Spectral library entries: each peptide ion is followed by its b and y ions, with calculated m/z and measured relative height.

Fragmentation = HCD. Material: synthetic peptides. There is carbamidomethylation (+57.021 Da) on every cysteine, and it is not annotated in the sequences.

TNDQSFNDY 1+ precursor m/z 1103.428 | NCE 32
182.081 3 y1
216.098 60 b2
297.108 8 y2
331.125 100 b3
411.151 5 y3
459.183 19 b4
546.215 20 b5
693.284 5 b6
922.354 3 b8

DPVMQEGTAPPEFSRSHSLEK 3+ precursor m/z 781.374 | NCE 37
147.113 13 y1
213.087 72 b2
276.155 11 y2
312.155 100 b3
389.239 8 y3
443.196 17 b4
476.271 12 y4
545.786 3 y9++
571.254 7 b5
613.330 5 y5
658.833 32 y11++
700.362 6 y6
707.360 89 y12++
742.878 7 y13++
821.913 5 y15++
856.464 3 y7
886.434 3 y16++
943.496 8 y8
1015.984 5 y18++
1090.564 13 y9
1219.607 9 y10
1316.659 52 y11
1413.712 78 y12
1484.749 7 y13
1585.797 3 y14
1642.818 4 y15

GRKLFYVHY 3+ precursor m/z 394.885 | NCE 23
182.081 34 y1
214.130 1 b2
228.158 9 b4++
291.140 3 y4++
301.692 11 b5++
319.140 15 y2
342.225 13 b3
364.674 6 y5++
383.224 4 b6++
418.208 12 y3
421.216 2 y6++
432.758 11 b7++
455.309 8 b4
501.288 100 b8++
581.272 29 y4
602.377 3 b5
728.340 14 y5
765.441 2 b6
864.509 7 b7

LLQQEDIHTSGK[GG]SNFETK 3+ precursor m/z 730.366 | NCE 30
147.113 33 y1
227.175 94 b2
248.160 64 y2
638.314 31 y5
675.326 74 y11++
725.346 52 y6
731.868 24 y12++
789.381 43 y13++
853.903 80 y14++
917.932 100 y15++
981.961 95 y16++
1111.538 62 y9
1212.585 57 y10
1349.644 50 y11

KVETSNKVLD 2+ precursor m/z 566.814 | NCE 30
134.045 25 y1
228.171 24 b2
247.129 78 y2
357.213 16 b3
443.753 73 b8++
500.295 100 b9++
659.336 41 b6
776.415 21 y7
787.431 56 b7
886.499 38 b8
905.457 52 y8
1004.526 35 y9